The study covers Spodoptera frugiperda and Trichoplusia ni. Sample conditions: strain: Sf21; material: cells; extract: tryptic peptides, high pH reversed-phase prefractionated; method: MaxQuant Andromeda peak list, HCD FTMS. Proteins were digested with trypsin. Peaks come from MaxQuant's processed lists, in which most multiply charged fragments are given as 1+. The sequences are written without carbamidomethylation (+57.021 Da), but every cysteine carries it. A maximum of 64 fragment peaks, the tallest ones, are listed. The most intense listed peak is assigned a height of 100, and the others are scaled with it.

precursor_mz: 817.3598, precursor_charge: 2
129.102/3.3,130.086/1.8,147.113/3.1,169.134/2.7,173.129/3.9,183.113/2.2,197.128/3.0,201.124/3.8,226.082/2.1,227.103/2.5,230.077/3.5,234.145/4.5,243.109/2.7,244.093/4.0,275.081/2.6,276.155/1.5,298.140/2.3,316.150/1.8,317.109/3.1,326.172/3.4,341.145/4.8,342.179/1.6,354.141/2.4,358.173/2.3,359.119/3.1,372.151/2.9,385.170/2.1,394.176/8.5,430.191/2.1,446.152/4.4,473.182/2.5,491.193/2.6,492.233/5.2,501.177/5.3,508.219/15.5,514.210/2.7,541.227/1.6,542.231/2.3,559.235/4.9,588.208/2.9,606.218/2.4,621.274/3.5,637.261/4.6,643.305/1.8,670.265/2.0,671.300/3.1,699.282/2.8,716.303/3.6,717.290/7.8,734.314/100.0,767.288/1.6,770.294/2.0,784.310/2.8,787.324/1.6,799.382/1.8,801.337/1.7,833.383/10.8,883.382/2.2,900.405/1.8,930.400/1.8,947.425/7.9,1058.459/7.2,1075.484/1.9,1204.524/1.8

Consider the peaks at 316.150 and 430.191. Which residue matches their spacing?
For a gap of 114.041, the match is asparagine (N), with residue mass 114.043.

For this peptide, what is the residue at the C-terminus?
Residue: lysine (K).

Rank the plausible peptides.
LSDNEQNVPENCSK
Probability: 99%

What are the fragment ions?
mz,ion
129.10,y1-H2O
130.09,y1-NH3
147.11,y1
169.13,internal VP-CO
173.13,a2
183.11,b2-H2O
197.13,internal VP
201.12,b2
226.08,internal NE-H2O
227.10,internal PE
230.08,internal DN
234.15,y2
243.11,internal QN
244.09,internal NE
275.08,internal NC
298.14,b3-H2O
316.15,b3
317.11,internal SDN
326.17,internal VPE
341.15,internal PEN
342.18,internal QNV
354.14,internal NEQ-H2O
359.12,internal DNE
372.15,internal NEQ
394.18,y3
430.19,b4
446.15,internal SDNE
491.19,y4-NH3
501.18,internal PENC
508.22,y4
541.23,b5-H2O
559.24,b5
588.21,internal PENCS
637.26,y5
670.27,b6-NH3
716.30,y6-H2O
734.31,y6
784.31,b7-NH3
801.34,b7
833.38,y7
883.38,b8-NH3
900.41,b8
930.40,y8-NH3
947.43,y8
1058.46,y9-NH3
1075.48,y9
1204.52,y10

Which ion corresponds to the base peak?
The identity of the m/z 734.314 peak is y6: the last 6 residues (PENCSK), charge 1+.

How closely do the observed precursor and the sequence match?
Since the calculated m/z is 817.3598, the error works out to +0.1 ppm.